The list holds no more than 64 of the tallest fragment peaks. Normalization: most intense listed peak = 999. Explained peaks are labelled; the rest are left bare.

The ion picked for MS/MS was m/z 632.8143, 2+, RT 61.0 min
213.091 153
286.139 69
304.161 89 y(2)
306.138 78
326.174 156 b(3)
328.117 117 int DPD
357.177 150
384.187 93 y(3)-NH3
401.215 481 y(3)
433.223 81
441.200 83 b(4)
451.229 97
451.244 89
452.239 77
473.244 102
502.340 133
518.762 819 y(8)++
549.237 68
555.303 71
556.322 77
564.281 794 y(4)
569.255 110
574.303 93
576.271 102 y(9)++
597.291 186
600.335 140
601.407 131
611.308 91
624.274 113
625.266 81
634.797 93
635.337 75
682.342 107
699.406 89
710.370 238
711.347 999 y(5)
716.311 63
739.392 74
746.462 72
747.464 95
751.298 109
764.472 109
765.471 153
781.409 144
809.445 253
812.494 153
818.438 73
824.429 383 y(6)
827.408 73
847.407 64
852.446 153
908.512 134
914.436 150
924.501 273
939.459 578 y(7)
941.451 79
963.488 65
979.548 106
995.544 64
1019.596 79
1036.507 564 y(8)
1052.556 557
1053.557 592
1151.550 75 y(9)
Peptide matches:
1. IDPDLFYPER, very strong, 99%
Modified residues: none; Calculated monoisotopic mass: 1263.6136 Da; Mass error: +0.4 ppm; Share of listed intensity explained: 45%; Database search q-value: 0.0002; Observed mass: 1263.614 Da; Residues the ladder does not order: E9-R10

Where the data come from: The sample is from Adineta vaga. Conditions of this sample: material: whole animal soluble protein extract. Digestion was done with trypsin. The peptides were measured on timsTOF Pro.